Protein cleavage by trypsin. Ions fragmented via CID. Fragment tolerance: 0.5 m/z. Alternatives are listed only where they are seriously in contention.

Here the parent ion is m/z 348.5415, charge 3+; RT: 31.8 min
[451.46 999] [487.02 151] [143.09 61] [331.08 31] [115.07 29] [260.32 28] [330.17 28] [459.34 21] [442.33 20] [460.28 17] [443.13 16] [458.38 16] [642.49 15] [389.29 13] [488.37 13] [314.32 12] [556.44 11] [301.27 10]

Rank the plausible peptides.
1) AAGDKLVELK (confident)

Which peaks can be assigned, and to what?
a2: 115.07
b2: 143.09
y2: 260.32
y8^2: 451.46
y9^2: 487.02
b6: 556.44

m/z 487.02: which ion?
m/z 487.02 corresponds to y9^2, i.e. the last 9 residues (AGDKLVELK), charge 2+.

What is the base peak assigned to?
The peak at m/z 451.46 is the ion y8^2, which here means the last 8 residues (GDKLVELK), charge 2+.

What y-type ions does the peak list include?
y2, y8 and y9.